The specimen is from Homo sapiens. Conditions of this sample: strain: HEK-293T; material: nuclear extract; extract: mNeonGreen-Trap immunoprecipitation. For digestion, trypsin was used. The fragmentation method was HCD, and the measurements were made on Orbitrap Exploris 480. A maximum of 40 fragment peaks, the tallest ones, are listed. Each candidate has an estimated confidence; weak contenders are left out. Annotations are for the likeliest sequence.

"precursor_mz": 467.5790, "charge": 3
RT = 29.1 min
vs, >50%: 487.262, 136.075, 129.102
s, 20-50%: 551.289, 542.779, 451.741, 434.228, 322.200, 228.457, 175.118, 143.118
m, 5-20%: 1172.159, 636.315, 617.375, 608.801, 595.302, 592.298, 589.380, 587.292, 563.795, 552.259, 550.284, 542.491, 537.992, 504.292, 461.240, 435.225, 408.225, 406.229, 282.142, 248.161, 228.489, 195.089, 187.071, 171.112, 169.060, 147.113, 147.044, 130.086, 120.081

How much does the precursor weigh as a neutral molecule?
M = (m/z − 1.00728) × 3 = 1399.715 Da.

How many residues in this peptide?
Peptide length = 13 residues.

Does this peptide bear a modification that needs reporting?
Nope.

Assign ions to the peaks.
| m/z | ion |
|---|---|
| 175.118 | y1 |
| 322.200 | y5^2+ |
| 408.225 | y7^2+ |
| 451.741 | y8^2+ |
| 487.262 | y9^2+ |
| 551.289 | y10^2+ |
| 187.071 | b2 |
| 542.779 | y10-17^2+ |
| 169.060 | b2-18 |
| 282.142 | b3-18 |

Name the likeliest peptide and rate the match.
1) EGLQASGDAQLRR - 99%

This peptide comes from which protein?
Dehydrodolichyl diphosphate synthase complex subunit DHDDS (DHDDS, Q86SQ9), residues 284 to 296.